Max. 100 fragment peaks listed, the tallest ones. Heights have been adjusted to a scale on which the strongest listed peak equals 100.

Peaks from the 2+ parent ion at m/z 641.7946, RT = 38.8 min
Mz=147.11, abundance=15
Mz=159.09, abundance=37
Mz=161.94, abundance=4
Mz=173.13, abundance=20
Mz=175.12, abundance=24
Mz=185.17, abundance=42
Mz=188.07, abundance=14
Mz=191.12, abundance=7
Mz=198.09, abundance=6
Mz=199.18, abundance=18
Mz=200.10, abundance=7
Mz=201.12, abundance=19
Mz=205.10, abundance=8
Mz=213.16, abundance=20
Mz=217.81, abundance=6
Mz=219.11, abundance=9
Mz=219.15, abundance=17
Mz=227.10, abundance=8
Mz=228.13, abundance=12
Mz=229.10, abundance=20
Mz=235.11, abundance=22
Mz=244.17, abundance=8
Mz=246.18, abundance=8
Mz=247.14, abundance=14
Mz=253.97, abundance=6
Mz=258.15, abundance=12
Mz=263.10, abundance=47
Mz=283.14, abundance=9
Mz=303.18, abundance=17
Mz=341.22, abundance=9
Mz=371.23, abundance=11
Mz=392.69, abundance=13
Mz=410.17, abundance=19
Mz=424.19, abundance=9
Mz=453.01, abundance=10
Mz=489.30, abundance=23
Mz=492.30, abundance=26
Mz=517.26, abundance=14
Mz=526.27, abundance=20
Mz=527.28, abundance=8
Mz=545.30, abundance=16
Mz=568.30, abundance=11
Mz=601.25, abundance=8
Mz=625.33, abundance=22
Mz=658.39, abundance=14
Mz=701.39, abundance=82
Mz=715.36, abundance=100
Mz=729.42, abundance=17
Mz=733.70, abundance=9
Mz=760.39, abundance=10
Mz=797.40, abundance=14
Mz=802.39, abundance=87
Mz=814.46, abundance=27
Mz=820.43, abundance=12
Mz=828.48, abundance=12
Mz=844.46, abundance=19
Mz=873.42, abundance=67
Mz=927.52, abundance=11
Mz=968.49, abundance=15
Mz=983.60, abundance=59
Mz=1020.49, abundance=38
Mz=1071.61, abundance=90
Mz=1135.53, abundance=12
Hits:
1. FDFASPWEQR (0.99)
PTMs: none; Elemental formula: C60H79N15O17; Intensity explained: 35%; Bond coverage: 7 of 9; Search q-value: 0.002; Precursor neutral mass: 1281.575 Da; Termini: one end was not made by the enzyme; Order not shown by the fragments: P6-E8
Peaks accounted for:
immonium W: 159.09
y1: 175.12
a2: 235.11
b2: 263.10
y2: 303.18
y6-H2O^2+: 392.69
b3: 410.17
y5: 715.36
y6: 802.39
y7: 873.42
y8: 1020.49
y9: 1135.53

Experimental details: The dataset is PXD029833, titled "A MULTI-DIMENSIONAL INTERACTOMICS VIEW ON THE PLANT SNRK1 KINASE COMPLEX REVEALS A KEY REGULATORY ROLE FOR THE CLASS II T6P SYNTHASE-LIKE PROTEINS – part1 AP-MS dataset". The sample analysed here came from Arabidopsis thaliana. Proteins were subjected to digestion with trypsin.